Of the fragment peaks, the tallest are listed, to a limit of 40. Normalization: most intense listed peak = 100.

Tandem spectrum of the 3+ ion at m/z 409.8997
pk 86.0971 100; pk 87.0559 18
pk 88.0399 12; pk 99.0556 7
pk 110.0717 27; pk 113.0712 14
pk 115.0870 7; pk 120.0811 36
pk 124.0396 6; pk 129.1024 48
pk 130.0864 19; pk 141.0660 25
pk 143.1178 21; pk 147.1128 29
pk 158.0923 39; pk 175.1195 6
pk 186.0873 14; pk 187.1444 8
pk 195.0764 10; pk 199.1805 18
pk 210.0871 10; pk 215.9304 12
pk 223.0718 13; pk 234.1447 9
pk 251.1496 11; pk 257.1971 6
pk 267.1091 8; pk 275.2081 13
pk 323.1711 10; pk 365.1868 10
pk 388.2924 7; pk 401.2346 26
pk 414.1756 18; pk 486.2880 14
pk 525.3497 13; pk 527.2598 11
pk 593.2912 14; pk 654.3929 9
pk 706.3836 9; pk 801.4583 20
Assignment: NAAGLFEHIKK
Estimated confidence: 0.99
Modified residues: none
Elemental formula: C56H90N16O15
Monoisotopic mass: 1226.6772 Da
Precursor mass error: +0.1 ppm
Matched intensity: 69%
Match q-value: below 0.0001
Protein: BRO1 domain containing protein BROX (EmuJ_000524700, A0A068Y483)
Location: 188-198
Stretches of unproven order: N1-A2, G4-L5
Explained peaks: 86.10 -> immonium L/I, 87.06 -> a1, 110.07 -> immonium H, 120.08 -> immonium F, 129.10 -> y1-18, 130.09 -> y1-17, 147.11 -> y1, 158.09 -> a2, 186.09 -> b2, 251.15 -> int HI, 257.20 -> y2-18, 267.11 -> int EH, 275.21 -> y2, 388.29 -> y3, 401.23 -> y6^2, 414.18 -> int FEH, 486.29 -> y8^2, 525.35 -> y4, 527.26 -> int LFEH, 654.39 -> y5, 801.46 -> y6

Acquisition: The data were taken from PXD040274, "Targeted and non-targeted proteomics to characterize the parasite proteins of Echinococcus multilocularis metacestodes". The origin of the sample is Echinococcus multilocularis. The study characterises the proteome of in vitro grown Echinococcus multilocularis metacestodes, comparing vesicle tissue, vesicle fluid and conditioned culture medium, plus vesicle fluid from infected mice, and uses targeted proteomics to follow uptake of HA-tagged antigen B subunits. The sample: material: metacestode vesicle tissue; method: nanoLC C18, Q Exactive, data-dependent label-free. Protein digestion was performed with trypsin. MS2 fragmentation method: HCD.